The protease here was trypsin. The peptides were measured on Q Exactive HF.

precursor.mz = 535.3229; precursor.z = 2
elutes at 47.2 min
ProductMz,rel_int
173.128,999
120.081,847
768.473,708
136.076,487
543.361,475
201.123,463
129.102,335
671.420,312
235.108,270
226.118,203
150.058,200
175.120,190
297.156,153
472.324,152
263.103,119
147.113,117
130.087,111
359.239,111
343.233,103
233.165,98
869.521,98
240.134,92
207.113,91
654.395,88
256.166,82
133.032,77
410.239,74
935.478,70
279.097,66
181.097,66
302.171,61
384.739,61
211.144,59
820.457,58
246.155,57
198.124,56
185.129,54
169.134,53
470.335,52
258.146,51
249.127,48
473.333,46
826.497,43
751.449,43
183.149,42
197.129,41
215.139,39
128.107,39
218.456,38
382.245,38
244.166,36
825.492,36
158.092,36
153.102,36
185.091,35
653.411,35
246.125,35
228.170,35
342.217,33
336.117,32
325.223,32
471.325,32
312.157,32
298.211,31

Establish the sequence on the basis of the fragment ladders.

Precursor m/z 535.3229 at 2+ works out to 1068.631 Da neutral mass.

Here is the y series, read from the C-terminus and starting from water plus a proton (19.018):
y1 175.120: +156.102 = R
y2 246.155: +71.035 = A
y3 359.239: +113.084 = L/I
y4 472.324: +113.085 = L/I
y5 543.361: +71.037 = A
y6 671.420: +128.059 = Q
y7 768.473: +97.053 = P
y8 869.521: +101.048 = T
Last y ion to MH+: 200.12 = a gap that may be L/I + S, or T + V (this step gives no order)

b ions: N-terminus first, starting mass one proton (1.007):
b2 201.123: +200.116 = a gap that may be L/I + S, or T + V (this step gives no order)
b3 302.171: +101.048 = T

From these steps alone: <200.116>TPQALLAR. L stands for leucine or isoleucine, which have the same mass.

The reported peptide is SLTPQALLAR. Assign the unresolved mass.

200.116: SL, 200.116 by calculation
Peptide mass: 1068.629 Da (calculated).

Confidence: confident
Fragment ions:
m/z 175.12: y1
m/z 246.16: y2
m/z 359.24: y3
m/z 472.32: y4
m/z 543.36: y5
m/z 671.42: y6
m/z 768.47: y7
m/z 384.74: y7++
m/z 869.52: y8
m/z 201.12: b2
m/z 302.17: b3
m/z 158.09: y1-NH3
m/z 342.22: y3-NH3
m/z 654.40: y6-NH3
m/z 751.45: y7-NH3
m/z 173.13: a2
m/z 185.13: AL internal
m/z 197.13: LT-H2O internal
m/z 198.12: PQ-CO internal
m/z 215.14: LT internal
m/z 226.12: PQ internal
m/z 297.16: PQA internal
m/z 298.21: ALL internal
m/z 410.24: PQAL internal